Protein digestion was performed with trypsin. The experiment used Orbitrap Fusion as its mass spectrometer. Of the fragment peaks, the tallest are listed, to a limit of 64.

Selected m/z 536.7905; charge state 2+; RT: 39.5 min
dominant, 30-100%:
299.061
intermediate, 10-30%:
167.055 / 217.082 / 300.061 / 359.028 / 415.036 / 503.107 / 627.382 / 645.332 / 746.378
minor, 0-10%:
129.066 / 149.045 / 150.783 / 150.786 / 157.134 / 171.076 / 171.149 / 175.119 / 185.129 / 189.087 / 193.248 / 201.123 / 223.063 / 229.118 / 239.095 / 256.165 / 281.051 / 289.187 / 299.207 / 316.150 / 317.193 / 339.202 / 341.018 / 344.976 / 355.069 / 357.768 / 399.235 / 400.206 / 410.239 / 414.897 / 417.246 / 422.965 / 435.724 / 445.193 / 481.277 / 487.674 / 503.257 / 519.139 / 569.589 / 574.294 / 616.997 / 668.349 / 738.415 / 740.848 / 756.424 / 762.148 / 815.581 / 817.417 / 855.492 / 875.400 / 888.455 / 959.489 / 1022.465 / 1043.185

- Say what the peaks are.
  746.378 = y8, 645.332 = y7, 574.294 = y6, 185.129 = b2, 888.455 = y10, 157.134 = a2, 256.165 = b3, 817.417 = y9, 503.257 = y5, 317.193 = y3, 481.277 = b6-18, 410.239 = b5-18, 400.206 = y9-18^2, 959.489 = y11, 435.724 = y10-18^2, 175.119 = y1

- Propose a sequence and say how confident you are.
  LAAATAAADAAR
Estimated probability: 99%
Other candidates: nothing close

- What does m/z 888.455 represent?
  It is y10 at m/z 888.455: the last 10 residues (AATAAADAAR), charge 1+.

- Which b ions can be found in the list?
  b2 and b3.

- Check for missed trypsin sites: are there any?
  No missed sites.